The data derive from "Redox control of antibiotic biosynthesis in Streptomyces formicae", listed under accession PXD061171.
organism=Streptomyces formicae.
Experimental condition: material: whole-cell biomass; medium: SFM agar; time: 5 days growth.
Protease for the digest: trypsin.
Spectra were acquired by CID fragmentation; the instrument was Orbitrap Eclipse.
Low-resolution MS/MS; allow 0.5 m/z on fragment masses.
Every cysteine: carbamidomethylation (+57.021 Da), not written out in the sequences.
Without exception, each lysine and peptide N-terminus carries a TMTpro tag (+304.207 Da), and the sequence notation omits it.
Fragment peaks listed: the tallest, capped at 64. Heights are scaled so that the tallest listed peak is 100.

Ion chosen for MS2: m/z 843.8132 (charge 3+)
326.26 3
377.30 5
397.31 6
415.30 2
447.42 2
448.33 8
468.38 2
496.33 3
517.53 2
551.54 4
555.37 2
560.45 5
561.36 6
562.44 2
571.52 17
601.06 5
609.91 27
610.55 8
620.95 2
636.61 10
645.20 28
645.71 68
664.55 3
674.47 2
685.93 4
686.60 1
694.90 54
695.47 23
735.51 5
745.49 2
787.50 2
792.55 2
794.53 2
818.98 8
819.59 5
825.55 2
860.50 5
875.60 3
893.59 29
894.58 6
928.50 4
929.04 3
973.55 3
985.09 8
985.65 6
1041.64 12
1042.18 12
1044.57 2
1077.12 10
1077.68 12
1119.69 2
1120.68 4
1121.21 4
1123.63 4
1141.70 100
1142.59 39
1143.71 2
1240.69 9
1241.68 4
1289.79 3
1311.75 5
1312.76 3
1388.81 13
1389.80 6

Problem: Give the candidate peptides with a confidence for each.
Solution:
#1 LVFAGTPEVAVPALDALIASDR [confident]

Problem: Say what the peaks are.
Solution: 377.30 y3 | 448.33 y4 | 561.36 y5 | 571.52 y11²⁺ | 609.91 b9²⁺ | 620.95 y12²⁺ | 636.61 a3 or b10-H2O²⁺ | 645.71 b10²⁺ | 664.55 b3 | 674.47 y6 | 685.93 b11-H2O²⁺ | 694.90 b11²⁺ | 735.51 b4 | 745.49 y7 | 792.55 b5 | 818.98 y16²⁺ | 860.50 y8 | 875.60 b6-H2O | 893.59 b6 | 894.58 b6+i | 928.50 b16²⁺ | 973.55 y9 | 985.09 b17²⁺ | 1041.64 b18²⁺ | 1044.57 y10 | 1077.12 b19²⁺ | 1119.69 b8 | 1120.68 b20²⁺ | 1123.63 y11-H2O | 1141.70 y11 | 1142.59 y11+i | 1240.69 y12 | 1241.68 y12+i | 1289.79 b10 | 1311.75 y13 | 1312.76 y13+i | 1388.81 b11 | 1389.80 b11+i